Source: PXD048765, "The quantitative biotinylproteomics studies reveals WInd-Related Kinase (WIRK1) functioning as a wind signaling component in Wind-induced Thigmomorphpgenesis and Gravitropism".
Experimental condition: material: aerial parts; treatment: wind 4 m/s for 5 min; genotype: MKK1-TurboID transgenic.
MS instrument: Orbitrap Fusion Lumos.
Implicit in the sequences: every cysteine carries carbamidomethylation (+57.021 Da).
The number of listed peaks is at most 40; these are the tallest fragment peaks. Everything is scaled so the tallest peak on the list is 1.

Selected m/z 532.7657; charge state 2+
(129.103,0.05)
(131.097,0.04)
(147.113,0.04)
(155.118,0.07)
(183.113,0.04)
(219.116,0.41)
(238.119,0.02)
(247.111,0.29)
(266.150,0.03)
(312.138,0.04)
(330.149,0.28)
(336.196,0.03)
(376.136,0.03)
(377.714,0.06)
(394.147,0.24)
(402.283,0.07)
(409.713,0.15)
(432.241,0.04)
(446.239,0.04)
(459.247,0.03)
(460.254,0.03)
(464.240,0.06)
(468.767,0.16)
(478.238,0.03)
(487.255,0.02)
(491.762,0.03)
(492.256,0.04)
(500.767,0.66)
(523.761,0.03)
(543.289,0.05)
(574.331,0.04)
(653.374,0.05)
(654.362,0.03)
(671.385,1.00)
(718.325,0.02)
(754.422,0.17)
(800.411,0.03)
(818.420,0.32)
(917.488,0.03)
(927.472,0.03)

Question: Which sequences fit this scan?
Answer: M[Oxidation]VM[Oxidation]PGDRVK
Chance of being right: 0.99
Other contenders: none close

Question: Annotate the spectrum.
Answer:
  129.10 y1-H2O
  147.11 y1
  183.11 b2-CH4SO
  219.12 a2
  247.11 b2
  330.15 b3-CH4SO
  336.20 y6++
  376.14 b3-H2O
  377.71 y7-CH4SO++
  394.15 b3
  402.28 y3
  409.71 y7++
  459.25 y8++
  500.77 parent-CH4SO++
  523.76 parent-H2O++
  574.33 y5
  653.37 y6-H2O
  654.36 y6-NH3
  671.39 y6
  754.42 y7-CH4SO
  800.41 y7-H2O
  818.42 y7
  917.49 y8

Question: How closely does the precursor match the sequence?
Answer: Calculation gives m/z 532.7650, hence an error of +1.3 ppm.

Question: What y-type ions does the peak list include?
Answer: y1, y3, y5, y6, y7 and y8.

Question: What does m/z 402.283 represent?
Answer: It is y3 at m/z 402.283: the last 3 residues (RVK), charge 1+.

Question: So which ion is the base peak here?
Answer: m/z 671.385 corresponds to y6, i.e. the last 6 residues (PGDRVK), charge 1+.